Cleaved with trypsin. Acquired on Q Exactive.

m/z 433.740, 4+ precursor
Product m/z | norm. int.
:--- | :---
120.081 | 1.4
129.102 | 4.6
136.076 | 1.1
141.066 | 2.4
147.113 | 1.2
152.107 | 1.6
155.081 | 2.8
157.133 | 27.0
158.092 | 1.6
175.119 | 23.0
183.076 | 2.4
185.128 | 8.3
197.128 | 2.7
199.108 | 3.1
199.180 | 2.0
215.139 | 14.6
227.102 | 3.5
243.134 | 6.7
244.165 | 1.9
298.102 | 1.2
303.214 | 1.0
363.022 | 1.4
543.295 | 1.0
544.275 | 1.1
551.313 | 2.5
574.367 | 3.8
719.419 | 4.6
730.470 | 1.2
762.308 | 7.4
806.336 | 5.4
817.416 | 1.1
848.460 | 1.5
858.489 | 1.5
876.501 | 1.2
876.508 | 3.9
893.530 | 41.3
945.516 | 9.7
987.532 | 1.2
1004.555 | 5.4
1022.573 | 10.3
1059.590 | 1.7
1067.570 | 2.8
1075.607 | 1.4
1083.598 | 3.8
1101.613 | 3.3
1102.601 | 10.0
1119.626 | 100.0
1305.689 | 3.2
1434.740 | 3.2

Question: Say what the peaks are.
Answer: y(1) = 175.119 | y(2) = 303.214 | y(5) = 574.367 | y(6) = 730.470 | y(7) = 893.530 | y(8) = 1022.573 | y(9) = 1119.626 | y(11) = 1305.689 | y(12) = 1434.740 | b(2) = 185.128 | y(1)-NH3 = 158.092 | y(7)-NH3 = 876.508 | y(8)-H2O = 1004.555 | y(9)-H2O = 1101.613 | y(9)-NH3 = 1102.601 | y(9)-H2O++ = 551.313 | a(2) = 157.133 | TL-H2O internal = 197.128 | PE-CO internal = 199.108 | TL internal = 215.139 | PE internal = 227.102 | LE internal = 243.134 | imm. Y = 136.076

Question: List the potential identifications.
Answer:
1) ALLEADPEYRGTLKR, 0.99

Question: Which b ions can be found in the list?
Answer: b2.